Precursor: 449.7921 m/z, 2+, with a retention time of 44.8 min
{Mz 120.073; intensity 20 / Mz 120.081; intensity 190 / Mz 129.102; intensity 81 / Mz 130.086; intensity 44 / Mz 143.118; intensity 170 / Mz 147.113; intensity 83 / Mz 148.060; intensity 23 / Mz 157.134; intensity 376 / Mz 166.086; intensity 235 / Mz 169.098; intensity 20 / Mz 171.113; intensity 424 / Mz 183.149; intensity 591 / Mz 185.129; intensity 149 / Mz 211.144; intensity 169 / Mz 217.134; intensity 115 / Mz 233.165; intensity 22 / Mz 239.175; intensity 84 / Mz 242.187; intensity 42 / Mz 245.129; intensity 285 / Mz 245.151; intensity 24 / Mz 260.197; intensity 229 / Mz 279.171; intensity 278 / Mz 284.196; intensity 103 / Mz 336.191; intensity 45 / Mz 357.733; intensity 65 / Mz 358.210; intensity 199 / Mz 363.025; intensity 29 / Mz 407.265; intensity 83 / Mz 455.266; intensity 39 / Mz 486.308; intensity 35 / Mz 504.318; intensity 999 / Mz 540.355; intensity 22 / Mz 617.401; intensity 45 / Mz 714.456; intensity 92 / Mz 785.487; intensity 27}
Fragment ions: 147.113 -> y1, 260.197 -> y2, 407.265 -> y3, 504.318 -> y4, 617.401 -> y5, 714.456 -> y6, 357.733 -> y6²⁺, 785.487 -> y7, 185.129 -> b2, 129.102 -> y1-H2O, 130.086 -> y1-NH3, 242.187 -> y2-H2O, 486.308 -> y4-H2O, 157.134 -> a2, 169.098 -> internal AP, 183.149 -> internal PI-CO, 211.144 -> internal PI, 217.134 -> internal PF-CO, 245.129 -> internal PF, 358.210 -> internal IPF, 455.266 -> internal PIPF, 120.081 -> immonium F
Possible identities:
* IAPIPFLK [99%]
Modified residues: none
Molecular formula: C46H75N9O9
Calculated mass: 897.5688 Da
Error: +1.0 ppm
Matched intensity: 73%
Bond coverage: 7 of 7
Protein match: Aminopeptidase N (Anpep, P97449)
Residues: 585-592
Protein's organism: Mus musculus
Observed mass: 897.570 Da
Order taken from the database: none

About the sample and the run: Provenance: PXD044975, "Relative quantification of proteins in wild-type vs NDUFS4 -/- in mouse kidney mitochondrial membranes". Organism of origin: Mus musculus. Sample details: material: kidney mitochondrial membranes; genotype: wild type; health: healthy; time: age 4-5 weeks. Protease: trypsin. Instrument: Q Exactive HF; fragmentation: HCD.